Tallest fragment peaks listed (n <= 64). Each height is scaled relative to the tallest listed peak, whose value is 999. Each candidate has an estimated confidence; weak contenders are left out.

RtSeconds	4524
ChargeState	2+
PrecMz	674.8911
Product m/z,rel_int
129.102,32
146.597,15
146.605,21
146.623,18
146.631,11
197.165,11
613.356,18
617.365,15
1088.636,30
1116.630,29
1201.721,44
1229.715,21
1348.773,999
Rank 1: KIEEIKDFLLT
Est. probability: 0.90
PTMs: none
Formula: C63H105N13O19
Precursor error: +2.0 ppm
Intensity explained: 90%
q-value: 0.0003
Organism: Homo sapiens
Precursor neutral mass: 1347.768 Da
Residues the ladder does not order: K1-I5, K6-L9
Fragment ions: 613.356 is b5, 1088.636 is a9, 1116.630 is b9, 1201.721 is a10, 1229.715 is b10, 1348.773 is parent

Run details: The sample analysed here came from Homo sapiens. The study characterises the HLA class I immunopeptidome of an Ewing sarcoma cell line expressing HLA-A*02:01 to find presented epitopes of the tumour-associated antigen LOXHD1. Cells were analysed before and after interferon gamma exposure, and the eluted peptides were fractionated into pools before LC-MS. Sample conditions: run type: fraction series; strain: SK-N-MC expressing HLA-A*02:01; material: cells; health: Ewing sarcoma; treatment: untreated; extract: HLA class I peptides (bb7.2 immunoprecipitation); fraction: 10. The peptides were analyzed without enzymatic digestion. What were the spectra measured on? Orbitrap Fusion.